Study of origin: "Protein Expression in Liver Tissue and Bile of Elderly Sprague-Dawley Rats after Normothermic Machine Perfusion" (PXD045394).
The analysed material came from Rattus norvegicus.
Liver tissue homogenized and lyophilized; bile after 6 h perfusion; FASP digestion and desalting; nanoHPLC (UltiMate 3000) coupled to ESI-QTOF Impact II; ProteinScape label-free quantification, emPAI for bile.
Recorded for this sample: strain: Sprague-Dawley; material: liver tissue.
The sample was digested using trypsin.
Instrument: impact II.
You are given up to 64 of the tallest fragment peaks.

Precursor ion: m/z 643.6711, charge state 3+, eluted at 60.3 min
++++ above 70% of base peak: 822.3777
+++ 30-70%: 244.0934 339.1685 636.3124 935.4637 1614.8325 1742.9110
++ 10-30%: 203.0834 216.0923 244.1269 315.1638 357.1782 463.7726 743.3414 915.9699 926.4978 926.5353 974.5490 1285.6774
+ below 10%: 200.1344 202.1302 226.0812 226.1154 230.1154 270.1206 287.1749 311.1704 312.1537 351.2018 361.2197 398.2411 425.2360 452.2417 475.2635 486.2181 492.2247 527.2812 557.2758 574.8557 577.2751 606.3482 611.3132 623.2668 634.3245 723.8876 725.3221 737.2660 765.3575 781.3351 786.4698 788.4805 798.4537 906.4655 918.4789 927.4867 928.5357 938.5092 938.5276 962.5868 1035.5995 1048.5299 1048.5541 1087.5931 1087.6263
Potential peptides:
1. VSGAPLRPGTVLGTMEMGR - 60%
Ion assignments:
492.22  y4
623.27  y5 +M
781.34  y7 +GT
1614.83  y15
1742.91  y17 +GA
244.13  b3 +VSG
315.16  b4 +A
1035.60  b11
906.47  y18-H2O(2+)
226.12  b3-H2O